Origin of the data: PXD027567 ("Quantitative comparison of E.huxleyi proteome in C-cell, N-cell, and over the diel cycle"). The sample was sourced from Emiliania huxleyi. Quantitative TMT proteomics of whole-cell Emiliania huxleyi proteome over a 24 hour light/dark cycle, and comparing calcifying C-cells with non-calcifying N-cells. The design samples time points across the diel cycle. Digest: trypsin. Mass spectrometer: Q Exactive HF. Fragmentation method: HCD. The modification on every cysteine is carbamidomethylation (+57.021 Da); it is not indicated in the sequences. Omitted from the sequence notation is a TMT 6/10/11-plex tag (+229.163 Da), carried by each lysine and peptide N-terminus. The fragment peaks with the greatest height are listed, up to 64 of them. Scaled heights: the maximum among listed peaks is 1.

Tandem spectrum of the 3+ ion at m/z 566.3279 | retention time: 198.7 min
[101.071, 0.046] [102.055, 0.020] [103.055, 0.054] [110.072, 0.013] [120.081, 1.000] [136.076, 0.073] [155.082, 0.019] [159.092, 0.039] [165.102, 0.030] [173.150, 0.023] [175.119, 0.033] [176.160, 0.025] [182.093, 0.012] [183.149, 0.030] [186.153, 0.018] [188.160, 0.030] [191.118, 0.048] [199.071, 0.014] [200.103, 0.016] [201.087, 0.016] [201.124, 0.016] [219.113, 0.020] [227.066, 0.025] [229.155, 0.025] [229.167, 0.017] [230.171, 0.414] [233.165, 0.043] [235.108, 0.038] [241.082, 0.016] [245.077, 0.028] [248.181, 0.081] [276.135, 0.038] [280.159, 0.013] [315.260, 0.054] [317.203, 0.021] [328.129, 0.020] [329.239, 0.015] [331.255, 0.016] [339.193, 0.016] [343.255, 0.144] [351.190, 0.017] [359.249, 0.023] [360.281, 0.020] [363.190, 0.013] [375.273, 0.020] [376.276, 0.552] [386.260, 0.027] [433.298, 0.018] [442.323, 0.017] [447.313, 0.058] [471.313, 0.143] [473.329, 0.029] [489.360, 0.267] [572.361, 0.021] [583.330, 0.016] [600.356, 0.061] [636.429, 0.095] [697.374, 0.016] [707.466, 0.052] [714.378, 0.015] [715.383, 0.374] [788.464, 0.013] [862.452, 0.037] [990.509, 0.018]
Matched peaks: 376.276 = y1 +K | 489.360 = y2 +I | 636.429 = y3 +F | 707.466 = y4 +A | 343.255 = b1 +L | 471.313 = b2 +Q | 600.356 = b3 +E | 715.383 = b4 +D | 862.452 = b5 +F | 990.509 = b6 +Q | 359.249 = y1-NH3 | 583.330 = b3-NH3 | 697.374 = b4-H2O | 315.260 = a1 | 572.361 = a3 | 191.118 = AF-CO internal | 200.103 = QA internal | 219.113 = AF internal | 227.066 = ED-H2O internal | 245.077 = ED internal | 276.135 = FQ internal | 101.071 = immonium Q | 102.055 = immonium E | 120.081 = immonium F | 230.171 = whole tag
Putative peptide: LQEDFQAFIK (very high)
Modifications: only the fixed ones | Elemental formula: C74[13C]8H127N15[15N]2O21 | Theoretical neutral mass: 1695.9602 Da | Error: +1.0 ppm | Bonds covered: 9 of 9 | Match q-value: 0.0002 | Protein: Prefoldin subunit 1 (EMIHUDRAFT_200155, R1FKQ6) | Protein positions: 111-120